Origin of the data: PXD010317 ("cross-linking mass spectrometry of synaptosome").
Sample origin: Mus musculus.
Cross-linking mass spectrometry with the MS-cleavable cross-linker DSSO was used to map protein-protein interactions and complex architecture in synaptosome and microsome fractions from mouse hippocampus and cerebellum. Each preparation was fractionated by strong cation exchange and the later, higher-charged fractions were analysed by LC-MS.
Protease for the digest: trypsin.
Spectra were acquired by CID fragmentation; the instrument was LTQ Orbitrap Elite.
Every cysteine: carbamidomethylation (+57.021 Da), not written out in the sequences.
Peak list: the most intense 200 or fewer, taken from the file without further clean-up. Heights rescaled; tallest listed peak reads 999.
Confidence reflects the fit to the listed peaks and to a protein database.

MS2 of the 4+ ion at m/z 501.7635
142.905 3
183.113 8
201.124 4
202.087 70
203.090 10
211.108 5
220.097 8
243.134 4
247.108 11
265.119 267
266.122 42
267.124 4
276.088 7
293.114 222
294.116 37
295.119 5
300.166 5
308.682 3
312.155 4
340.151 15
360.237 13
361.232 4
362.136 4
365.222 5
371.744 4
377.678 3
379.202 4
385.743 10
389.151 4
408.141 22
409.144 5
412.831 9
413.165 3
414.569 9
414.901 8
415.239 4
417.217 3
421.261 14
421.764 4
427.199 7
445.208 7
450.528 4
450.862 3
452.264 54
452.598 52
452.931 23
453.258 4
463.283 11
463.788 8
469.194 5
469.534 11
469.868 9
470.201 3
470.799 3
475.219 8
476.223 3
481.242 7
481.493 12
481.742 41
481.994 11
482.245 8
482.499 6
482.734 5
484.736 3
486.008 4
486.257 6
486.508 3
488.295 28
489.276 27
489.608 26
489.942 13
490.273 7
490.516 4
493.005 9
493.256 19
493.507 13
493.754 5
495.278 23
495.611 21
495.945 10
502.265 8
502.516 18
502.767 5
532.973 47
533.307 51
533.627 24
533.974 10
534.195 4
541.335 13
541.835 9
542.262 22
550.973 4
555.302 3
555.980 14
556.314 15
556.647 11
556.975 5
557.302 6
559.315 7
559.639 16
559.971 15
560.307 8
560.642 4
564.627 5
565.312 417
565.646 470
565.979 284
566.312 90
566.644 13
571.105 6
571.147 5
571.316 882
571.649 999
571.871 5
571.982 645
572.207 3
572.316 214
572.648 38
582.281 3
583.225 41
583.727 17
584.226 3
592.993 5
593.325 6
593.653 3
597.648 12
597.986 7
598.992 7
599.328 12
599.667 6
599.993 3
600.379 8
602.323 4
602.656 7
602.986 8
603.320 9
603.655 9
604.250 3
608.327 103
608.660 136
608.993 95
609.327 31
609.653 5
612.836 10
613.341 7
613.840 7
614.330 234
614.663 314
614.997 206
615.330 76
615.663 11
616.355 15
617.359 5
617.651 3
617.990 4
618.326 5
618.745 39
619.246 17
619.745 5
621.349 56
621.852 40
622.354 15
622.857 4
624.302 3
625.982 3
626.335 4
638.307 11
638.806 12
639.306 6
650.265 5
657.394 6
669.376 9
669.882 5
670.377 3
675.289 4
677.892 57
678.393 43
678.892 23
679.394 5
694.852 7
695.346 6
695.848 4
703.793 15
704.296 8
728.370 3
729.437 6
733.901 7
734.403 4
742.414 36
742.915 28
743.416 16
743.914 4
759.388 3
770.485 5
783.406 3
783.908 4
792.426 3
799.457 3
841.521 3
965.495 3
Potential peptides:
- YES[Formyl]LELCRPVLQQGRK 0.90
Modifications: formylation on S3
Intensity explained: 65%
Cleavages seen: 12 of 15
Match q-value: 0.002
Neutral mass: 2003.025 Da
Order not fixed by the main ion series: P9-V10, G14-K16
Peak identities:
360.237 y3
488.295 y4
616.355 y5
308.682 y5^2+
729.437 y6
365.222 y6^2+
463.283 y8^2+
541.335 y9^2+
621.349 y10^2+
414.569 y10^3+
677.892 y11^2+
452.264 y11^3+
742.414 y12^2+
495.278 y12^3+
532.973 y13^3+
571.316 y14^3+
614.330 y15^3+
293.114 b2
408.141 b3
650.265 b5
638.307 b10^2+
694.852 b11^2+
599.328 y5-NH3
300.166 y5-NH3^2+
612.836 y10-NH3^2+
669.376 y11-NH3^2+
733.901 y12-NH3^2+
265.119 a2
243.134 int(LE)
266.122 a2 isotope
267.124 a2 2nd isotope
294.116 b2 isotope
295.119 b2 2nd isotope
409.144 b3 isotope
414.901 y10^3+ isotope
415.239 y10^3+ 2nd isotope
452.598 y11^3+ isotope
452.931 y11^3+ 2nd isotope
463.788 y8^2+ isotope
495.611 y12^3+ isotope
495.945 y12^3+ 2nd isotope
533.307 y13^3+ isotope
541.835 y9^2+ isotope
571.649 y14^3+ isotope
571.982 y14^3+ 2nd isotope
572.316 y14^3+ 3rd isotope
613.341 y10-NH3^2+ isotope
613.840 y10-NH3^2+ 2nd isotope
614.663 y15^3+ isotope
614.997 y15^3+ 2nd isotope
615.330 y15^3+ 3rd isotope
617.359 y5 isotope
621.852 y10^2+ isotope
622.354 y10^2+ 2nd isotope
622.857 y10^2+ 3rd isotope
638.806 b10^2+ isotope
639.306 b10^2+ 2nd isotope
669.882 y11-NH3^2+ isotope
678.393 y11^2+ isotope
678.892 y11^2+ 2nd isotope
679.394 y11^2+ 3rd isotope
734.403 y12-NH3^2+ isotope
742.915 y12^2+ isotope
743.416 y12^2+ 2nd isotope
743.914 y12^2+ 3rd isotope